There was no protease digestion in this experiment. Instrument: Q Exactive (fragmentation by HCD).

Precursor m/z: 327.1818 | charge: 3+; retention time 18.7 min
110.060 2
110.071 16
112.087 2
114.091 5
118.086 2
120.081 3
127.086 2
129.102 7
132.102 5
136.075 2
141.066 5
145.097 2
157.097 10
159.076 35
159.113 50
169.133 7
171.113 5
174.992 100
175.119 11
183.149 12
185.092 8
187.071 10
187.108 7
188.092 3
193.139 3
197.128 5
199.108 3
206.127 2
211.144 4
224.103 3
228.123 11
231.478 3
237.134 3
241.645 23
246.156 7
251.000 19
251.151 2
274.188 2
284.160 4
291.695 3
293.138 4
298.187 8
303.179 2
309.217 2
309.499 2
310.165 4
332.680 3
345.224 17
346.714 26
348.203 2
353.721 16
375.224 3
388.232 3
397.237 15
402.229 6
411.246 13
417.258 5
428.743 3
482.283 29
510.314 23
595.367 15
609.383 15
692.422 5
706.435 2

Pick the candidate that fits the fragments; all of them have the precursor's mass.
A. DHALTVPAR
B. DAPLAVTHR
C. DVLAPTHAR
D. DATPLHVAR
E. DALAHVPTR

The answer is D. Ion matches (b and y): 2 for A, 3 for B, 2 for C, 11 for D and 3 for E.

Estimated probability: 0.99
Matched peaks: Imm-H at 110.07 | Imm-R-NH3 at 112.09 | a2 at 159.08 | y1 at 175.12 | b2 at 187.07 | y6(3+) at 231.48 | y4(2+) at 241.65 | y2 at 246.16 | y5(2+) at 298.19 | y3 at 345.22 | y6(2+) at 346.71 | int. PLH at 348.20 | y7-H2O(2+) at 388.23 | y7(2+) at 397.24 | y4 at 482.28 | y5 at 595.37 | y6 at 692.42
Likely co-fragmented peptide: SVSPVVHVR (3+), giving b2 at 187.11 | y2 at 274.19 | y3 at 411.25 | y4 at 510.31 | y5 at 609.38 | y6 at 706.44